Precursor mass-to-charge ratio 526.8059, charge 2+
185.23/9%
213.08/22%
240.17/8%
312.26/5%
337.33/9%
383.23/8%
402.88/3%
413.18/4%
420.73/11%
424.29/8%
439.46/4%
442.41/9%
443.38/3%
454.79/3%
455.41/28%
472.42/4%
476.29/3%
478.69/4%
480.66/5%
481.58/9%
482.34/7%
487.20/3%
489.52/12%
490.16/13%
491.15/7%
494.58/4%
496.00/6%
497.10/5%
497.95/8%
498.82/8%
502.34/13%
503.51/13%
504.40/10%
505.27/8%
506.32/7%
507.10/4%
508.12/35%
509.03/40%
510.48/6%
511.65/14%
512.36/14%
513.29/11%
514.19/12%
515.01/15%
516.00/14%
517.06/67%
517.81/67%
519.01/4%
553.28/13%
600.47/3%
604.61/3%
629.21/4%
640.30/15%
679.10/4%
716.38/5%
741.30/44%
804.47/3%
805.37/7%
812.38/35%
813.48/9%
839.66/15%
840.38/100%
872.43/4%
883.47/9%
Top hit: VIVTSESGVR(+6)
Confidence in the match: 99%
Chemical formula: C38[13C]6H79N13O16 | Precursor error: +0.3 ppm | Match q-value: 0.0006 | Taxon: Mus musculus
Peaks accounted for:
| m/z | ion |
|---|---|
| 185.23 | a2 |
| 213.08 | b2 |
| 312.26 | b3 |
| 413.18 | b4 |
| 420.73 | y8++ |
| 424.29 | y4 |
| 517.81 | prec-H2O++ |
| 553.28 | y5 |
| 629.21 | b6 |
| 640.30 | y6 |
| 716.38 | b7 |
| 741.30 | y7 |
| 840.38 | y8 |
| 872.43 | b9 |

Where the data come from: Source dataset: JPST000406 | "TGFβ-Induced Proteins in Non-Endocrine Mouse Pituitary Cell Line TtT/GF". The sample comes from Mus musculus. Conditions of this sample: strain: TtT/GF; material: cultured cells; silac mix: vehicle (light) and TGFβ (heavy); fraction: fraction 11. Enzyme used for proteolysis: trypsin. Instrument: LTQ Orbitrap. Low-resolution MS/MS; allow 0.5 m/z on fragment masses.